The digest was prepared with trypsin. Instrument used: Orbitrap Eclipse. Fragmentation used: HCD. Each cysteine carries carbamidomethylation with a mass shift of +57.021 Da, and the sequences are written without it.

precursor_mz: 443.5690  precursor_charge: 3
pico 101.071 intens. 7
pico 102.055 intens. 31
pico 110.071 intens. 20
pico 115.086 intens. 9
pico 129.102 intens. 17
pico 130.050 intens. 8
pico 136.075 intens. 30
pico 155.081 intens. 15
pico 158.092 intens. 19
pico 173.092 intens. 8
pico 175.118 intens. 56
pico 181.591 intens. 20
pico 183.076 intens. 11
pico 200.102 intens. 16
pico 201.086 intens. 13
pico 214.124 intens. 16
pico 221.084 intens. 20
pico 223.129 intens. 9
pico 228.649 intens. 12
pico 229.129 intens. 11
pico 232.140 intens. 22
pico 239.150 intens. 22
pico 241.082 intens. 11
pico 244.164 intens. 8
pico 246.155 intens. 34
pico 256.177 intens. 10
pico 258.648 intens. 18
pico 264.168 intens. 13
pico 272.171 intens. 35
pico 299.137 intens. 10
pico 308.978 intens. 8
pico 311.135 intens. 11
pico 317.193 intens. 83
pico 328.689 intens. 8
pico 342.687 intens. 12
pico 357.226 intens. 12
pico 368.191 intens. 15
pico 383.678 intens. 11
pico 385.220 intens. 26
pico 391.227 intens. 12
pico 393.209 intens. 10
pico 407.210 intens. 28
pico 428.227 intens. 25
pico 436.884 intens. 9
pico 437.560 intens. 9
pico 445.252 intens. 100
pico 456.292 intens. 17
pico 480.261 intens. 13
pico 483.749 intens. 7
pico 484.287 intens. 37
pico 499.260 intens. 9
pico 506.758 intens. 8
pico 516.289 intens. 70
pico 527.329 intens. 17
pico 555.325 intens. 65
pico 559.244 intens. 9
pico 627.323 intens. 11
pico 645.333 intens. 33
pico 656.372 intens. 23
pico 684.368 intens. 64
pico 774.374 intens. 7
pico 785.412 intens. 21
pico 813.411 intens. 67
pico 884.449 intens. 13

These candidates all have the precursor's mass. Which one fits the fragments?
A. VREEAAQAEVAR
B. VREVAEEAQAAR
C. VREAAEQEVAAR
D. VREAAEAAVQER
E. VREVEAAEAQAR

Option B, VREVAEEAQAAR. b and y ions that find a matching peak: 5 for A, 19 for B, 6 for C, 3 for D and 11 for E.

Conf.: confident, 99%
Peak annotations: imm. Q = 101.071, imm. E = 102.055, y1-NH3 = 158.092, int. AE-CO = 173.092, y1 = 175.118, int. AE-H2O = 183.076, int. AQ = 200.102, int. AE = 201.086, y4++ = 223.129, y2-NH3 = 229.129, b2-NH3 = 239.150, y2 = 246.155, b2 = 256.177, y5++ = 258.648, y3 = 317.193, b6++ = 342.687, a3 = 357.226, b3-NH3 = 368.191, b3 = 385.220, b7++ = 407.210, y4-NH3 = 428.227, y4 = 445.252, a4 = 456.292, b4 = 484.287, y5-NH3 = 499.260, b9++ = 506.758, y5 = 516.289, a5 = 527.329, b5 = 555.325, y6-H2O = 627.323, y6 = 645.333, a6 = 656.372, b6 = 684.368, y7 = 774.374, a7 = 785.412, b7 = 813.411, b8 = 884.449